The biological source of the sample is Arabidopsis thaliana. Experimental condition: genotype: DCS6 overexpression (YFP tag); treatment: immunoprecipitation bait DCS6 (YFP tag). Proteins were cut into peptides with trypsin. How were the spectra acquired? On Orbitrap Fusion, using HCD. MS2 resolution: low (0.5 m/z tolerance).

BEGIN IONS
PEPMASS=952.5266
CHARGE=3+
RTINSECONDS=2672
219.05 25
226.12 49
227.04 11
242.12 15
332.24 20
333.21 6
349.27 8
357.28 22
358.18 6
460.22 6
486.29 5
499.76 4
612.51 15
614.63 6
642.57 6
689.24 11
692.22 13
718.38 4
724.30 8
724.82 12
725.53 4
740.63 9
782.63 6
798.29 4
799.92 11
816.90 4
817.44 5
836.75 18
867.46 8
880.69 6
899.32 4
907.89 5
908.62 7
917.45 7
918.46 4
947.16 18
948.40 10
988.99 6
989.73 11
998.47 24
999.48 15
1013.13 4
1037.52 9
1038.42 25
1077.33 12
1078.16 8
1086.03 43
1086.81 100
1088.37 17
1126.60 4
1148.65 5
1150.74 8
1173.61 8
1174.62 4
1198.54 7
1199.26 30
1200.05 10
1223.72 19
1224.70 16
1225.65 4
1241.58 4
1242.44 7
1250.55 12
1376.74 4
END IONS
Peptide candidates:
  AFLQPKPPPATIDANAPKPTGEKEPLK (prob. 0.99)
Modifications: none
Calculated mass: 2854.5593 Da
Matched intensity: 43%
Specificity: one end was not made by the enzyme
Fragment ions: 219.05: b2, 242.12: y2-H2O, 332.24: b3, 357.28: y3, 358.18: y3 13C, 460.22: b4, 486.29: y4, 499.76: y9^2+, 612.51: y11^2+, 689.24: b13^2+, 692.22: y20^3+, 724.30: b14^2+, 740.63: y14^2+, 817.44: b16^2+, 988.99: y19^2+, 998.47: y9, 999.48: y9 13C, 1037.52: y20^2+, 1077.33: y21-H2O^2+, 1086.03: y21^2+, 1126.60: y10, 1148.65: b11, 1198.54: y23^2+, 1223.72: y11, 1224.70: y11 13C, 1250.55: b24^2+, 1376.74: b13